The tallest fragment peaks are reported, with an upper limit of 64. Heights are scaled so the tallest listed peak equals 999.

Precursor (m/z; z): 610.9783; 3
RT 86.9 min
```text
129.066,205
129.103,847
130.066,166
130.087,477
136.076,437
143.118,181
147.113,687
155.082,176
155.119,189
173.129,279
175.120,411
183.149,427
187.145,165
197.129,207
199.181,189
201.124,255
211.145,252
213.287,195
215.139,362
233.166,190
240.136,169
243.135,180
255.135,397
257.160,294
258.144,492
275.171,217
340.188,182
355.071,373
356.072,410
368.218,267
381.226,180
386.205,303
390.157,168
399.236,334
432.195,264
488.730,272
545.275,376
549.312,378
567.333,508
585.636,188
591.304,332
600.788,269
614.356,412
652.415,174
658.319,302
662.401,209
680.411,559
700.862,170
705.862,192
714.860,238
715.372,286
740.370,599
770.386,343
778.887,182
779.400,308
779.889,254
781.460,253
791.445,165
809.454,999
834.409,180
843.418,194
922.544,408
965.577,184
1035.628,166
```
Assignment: EIRPALELLEPIEQK, carrying an iron(III) ion in place of three protons (+52.911 Da) at an undetermined site (probable, 90%)
From protein: Rab GDP dissociation inhibitor beta (GDI2, P50395)
Residues: 365-379
Organism: Homo sapiens
Measured neutral mass: 1829.913 Da
Fragment ions:
y(1)-H2O: 129.103
y(1)-NH3: 130.087
y(1): 147.113
a(2): 215.139
b(4)-NH3++: 240.136
b(2): 243.135
y(2)-H2O: 257.160
y(2)-NH3: 258.144
y(2): 275.171
internal PIE: 340.188
b(3)-H2O: 381.226
y(3)-H2O: 386.205
b(3): 399.236
b(5)-H2O: 549.312
b(5): 567.333
b(10)-NH3++: 600.788
y(5): 614.356
a(6): 652.415
b(6)-H2O: 662.401
b(6): 680.411
b(13)++: 778.887
a(7): 781.460
b(7)-H2O: 791.445
b(7): 809.454
b(14)-NH3++: 834.409
b(8): 922.544
b(9): 1035.628

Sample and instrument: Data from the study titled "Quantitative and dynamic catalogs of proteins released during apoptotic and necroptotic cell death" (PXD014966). Organism(s): Homo sapiens. Urea denaturation and sonication, DTT reduction, iodoacetamide alkylation, LysC/trypsin overnight digestion, C18 StageTip cleanup; label-free LC-MS/MS on Orbitrap instruments. The proteins had been digested by trypsin. Frag. method: HCD.